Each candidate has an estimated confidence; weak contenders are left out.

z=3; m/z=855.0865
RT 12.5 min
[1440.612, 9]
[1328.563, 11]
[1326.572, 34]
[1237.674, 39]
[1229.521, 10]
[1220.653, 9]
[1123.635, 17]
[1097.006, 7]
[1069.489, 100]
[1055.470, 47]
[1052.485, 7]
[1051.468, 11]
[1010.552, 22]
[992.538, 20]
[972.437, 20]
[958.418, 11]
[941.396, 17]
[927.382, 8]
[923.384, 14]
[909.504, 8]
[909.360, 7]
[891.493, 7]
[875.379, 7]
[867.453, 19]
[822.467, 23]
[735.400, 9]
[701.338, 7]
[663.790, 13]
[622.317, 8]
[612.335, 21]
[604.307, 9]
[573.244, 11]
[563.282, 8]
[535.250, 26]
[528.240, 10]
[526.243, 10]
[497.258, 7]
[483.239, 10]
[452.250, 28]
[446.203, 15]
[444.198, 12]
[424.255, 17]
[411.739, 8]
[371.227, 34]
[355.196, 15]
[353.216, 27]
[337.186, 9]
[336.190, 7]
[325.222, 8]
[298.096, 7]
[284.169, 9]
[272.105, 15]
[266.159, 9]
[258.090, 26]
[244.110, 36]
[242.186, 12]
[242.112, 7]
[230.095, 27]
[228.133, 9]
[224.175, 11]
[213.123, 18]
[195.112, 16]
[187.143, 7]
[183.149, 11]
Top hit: KLEPSGPISTINPC[+57.0215]PPC[+71.0371]KEC[+57.0215]HK
Confidence: 90%
Formula: C109H179N31O34S3; Precursor mass error: -0.6 ppm; Share of listed intensity explained: 72%; Backbone bonds with an ion: 17 of 21; Order not shown by the fragments: K1-L2, P4-G6, H21-K22
Ions assigned: PP internal at 195.11 | b2-H2O at 224.18 | IN internal at 228.13 | PC[+57.0215]-CO internal at 230.10 | PSG internal at 242.11 | b2 at 242.19 | PC[+71.0371]-CO internal at 244.11 | PC[+57.0215] internal at 258.09 | y2-H2O at 266.16 | PC[+71.0371] internal at 272.11 | y2 at 284.17 | C[+57.0215]H internal at 298.10 | b3-H2O at 353.22 | b7²⁺ at 355.20 | b3 at 371.23 | b8²⁺ at 411.74 | y3 at 444.20 | PSGPI internal at 452.25 | b10-NH3²⁺ at 497.26 | y8-H2O²⁺ at 526.24 | y8²⁺ at 535.25 | y4 at 573.24 | b6 at 612.34 | y10²⁺ at 663.79 | y5 at 701.34 | b8 at 822.47 | y6 at 875.38 | b9-H2O at 891.49 | b9 at 909.50 | y7 at 972.44 | b10-H2O at 992.54 | b10 at 1010.55 | y8-H2O at 1051.47 | y8 at 1069.49 | y19²⁺ at 1097.01 | b11 at 1123.64 | b12-NH3 at 1220.65 | y9 at 1229.52 | b12 at 1237.67 | y10 at 1326.57 | y11 at 1440.61

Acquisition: Digestion was done with trypsin. The measurements used Q Exactive as the mass spectrometer and HCD for fragmentation.